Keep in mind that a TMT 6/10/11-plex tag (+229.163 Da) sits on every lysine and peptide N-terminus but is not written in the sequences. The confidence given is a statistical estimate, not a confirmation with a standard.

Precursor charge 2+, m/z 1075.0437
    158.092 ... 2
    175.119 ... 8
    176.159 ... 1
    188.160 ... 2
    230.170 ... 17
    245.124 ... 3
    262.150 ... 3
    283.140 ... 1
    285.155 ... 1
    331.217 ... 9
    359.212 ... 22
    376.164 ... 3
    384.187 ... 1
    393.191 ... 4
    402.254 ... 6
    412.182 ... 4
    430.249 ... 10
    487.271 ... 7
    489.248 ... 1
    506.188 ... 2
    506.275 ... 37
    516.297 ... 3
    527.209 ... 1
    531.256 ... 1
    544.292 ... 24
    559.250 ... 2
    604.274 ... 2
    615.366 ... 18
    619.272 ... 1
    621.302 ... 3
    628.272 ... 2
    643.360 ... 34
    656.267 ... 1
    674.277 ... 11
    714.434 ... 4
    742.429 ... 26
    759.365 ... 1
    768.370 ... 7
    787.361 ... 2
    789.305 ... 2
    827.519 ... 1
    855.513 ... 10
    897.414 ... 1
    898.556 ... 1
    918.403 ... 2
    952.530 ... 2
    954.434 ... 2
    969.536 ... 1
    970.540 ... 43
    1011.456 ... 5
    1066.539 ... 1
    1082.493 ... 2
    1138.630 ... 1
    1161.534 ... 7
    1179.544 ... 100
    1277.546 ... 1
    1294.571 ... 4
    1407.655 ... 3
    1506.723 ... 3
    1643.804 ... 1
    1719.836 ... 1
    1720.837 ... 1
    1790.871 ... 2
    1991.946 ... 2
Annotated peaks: 175.119 y1; 262.150 y2; 393.191 y3; 506.275 y4; 621.302 y5; 768.370 y6; 897.414 y7; 954.434 y8; 1011.456 y9; 1082.493 y10; 1179.544 y11; 1294.571 y12; 1407.655 y13; 1506.723 y14; 1719.836 y17; 1790.871 y18; 359.212 b1; 430.249 b2; 487.271 b3; 544.292 b4; 643.360 b5; 742.429 b6; 855.513 b7; 970.540 b8; 1138.630 b10; 1643.804 b15; 158.092 y1-NH3; 245.124 y2-NH3; 376.164 y3-NH3; 489.248 y4-NH3; 604.274 y5-NH3; 1161.534 y11-H2O; 1277.546 y12-NH3; 952.530 b8-H2O; 331.217 a1; 402.254 a2; 516.297 a4; 615.366 a5; 714.434 a6; 827.519 a7; 1066.539 p-NH3²⁺; 283.140 internal PAGG; 285.155 internal AGGV; 412.182 internal PAGGE; 559.250 internal PAGGEF; 230.170 tag ion; 1720.837 y17 iso1
Leading candidate: EAGGVVIDPAGGEFDIMSR
ID confidence: secure, 99%
Also possible: none
Mods: only the fixed ones | Molecular formula: C90[13C]4H150N23[15N]O31S | Backbone bonds with an ion: 18 of 18 | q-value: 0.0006 | Protein: Inositol-1-monophosphatase (Dmel\CG9391, Q7KTW5) | Organism: Drosophila melanogaster | Observed mass: 2148.073 Da | Residues whose order the peaks leave open: none

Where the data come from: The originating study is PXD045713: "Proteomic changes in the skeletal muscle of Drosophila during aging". The sample originates from Drosophila melanogaster. Recorded for this sample: run type: fraction series; strain: w1118; material: thorax (skeletal muscle), male; mixed conditions: age 1 week and 8 weeks; fraction: 7. Cleavage enzyme: trypsin. The instrument was Orbitrap Fusion, and the fragmentation method was HCD.